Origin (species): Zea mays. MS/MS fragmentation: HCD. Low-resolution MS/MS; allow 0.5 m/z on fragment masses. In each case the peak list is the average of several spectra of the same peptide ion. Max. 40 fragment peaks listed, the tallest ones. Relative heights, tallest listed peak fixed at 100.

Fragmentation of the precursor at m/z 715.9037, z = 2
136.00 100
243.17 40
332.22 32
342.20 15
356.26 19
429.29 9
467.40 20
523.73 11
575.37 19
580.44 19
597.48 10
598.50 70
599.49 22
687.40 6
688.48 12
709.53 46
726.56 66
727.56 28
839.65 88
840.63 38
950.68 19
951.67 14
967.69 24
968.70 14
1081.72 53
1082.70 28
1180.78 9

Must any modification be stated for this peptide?
No reportable modification.

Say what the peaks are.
{"b3-H2O+": 332.22, "y5-H2O+": 467.40, "b5-NH3+": 575.37, "y6-H2O+": 580.44, "y6+": 598.50, "y6+ M+1": 599.49, "b6-H2O+": 687.40, "b6-NH3+": 688.48, "y7-NH3+": 709.53, "y7+": 726.56, "y7+ M+1": 727.56, "y8+": 839.65, "y8+ M+1": 840.63, "y9-NH3+": 950.68, "y9-NH3+ M+1": 951.67, "y9+": 967.69, "y9+ M+1": 968.70, "y10+": 1081.72, "y10+ M+1": 1082.70, "y11+": 1180.78}

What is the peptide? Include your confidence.
YSVNQLQLPVAAK
Reliability: near certain
Runners-up: n/a

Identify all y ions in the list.
y6, y7, y8, y9, y10 and y11.

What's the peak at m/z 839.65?
The ion y8+ accounts for m/z 839.65: the last 8 residues (LQLPVAAK), charge 1+.